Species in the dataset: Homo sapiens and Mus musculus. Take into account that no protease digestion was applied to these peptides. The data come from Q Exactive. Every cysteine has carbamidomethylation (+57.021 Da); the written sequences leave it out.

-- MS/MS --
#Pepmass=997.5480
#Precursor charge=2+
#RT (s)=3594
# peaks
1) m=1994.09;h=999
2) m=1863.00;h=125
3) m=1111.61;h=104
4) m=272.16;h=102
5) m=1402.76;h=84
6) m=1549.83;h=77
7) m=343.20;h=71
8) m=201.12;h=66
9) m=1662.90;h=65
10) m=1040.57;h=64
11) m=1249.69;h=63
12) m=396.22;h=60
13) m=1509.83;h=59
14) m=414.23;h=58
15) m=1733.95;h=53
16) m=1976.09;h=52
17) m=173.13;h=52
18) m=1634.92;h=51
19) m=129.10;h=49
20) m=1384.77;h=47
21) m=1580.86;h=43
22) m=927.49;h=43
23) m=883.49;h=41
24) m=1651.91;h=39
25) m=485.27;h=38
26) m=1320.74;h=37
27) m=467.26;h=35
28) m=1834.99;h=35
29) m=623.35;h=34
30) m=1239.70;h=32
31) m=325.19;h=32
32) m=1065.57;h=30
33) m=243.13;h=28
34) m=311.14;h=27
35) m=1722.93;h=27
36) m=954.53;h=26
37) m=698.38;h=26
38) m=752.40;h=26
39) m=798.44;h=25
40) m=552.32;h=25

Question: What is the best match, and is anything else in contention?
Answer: SLAAAAGKQELAKYFLAEL, probability 99%

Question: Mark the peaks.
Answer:
a2: 173.13
b2: 201.12
y2-H2O: 243.13
b3: 272.16
internal YF: 311.14
b4-H2O: 325.19
b4: 343.20
b5-H2O: 396.22
b5: 414.23
b6-H2O: 467.26
b6: 485.27
internal KYFL: 552.32
b9: 798.44
y7: 883.49
b10: 927.49
y8: 954.53
b11: 1040.57
b12: 1111.61
b13: 1239.70
b14: 1402.76
y13: 1509.83
b15: 1549.83
y14: 1580.86
y15: 1651.91
y16: 1722.93
b17: 1733.95
b18: 1863.00
p: 1994.09

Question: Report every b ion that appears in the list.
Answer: b2, b3, b4, b5, b6, b9, b10, b11, b12, b13, b14, b15, b17 and b18.

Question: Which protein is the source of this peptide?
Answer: Somatostatin (SST, P61278, Homo sapiens), residues 38 to 56.

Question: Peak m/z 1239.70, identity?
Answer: m/z 1239.70 is labelled b13, which refers to the first 13 residues (SLAAAAGKQELAK), charge 1+.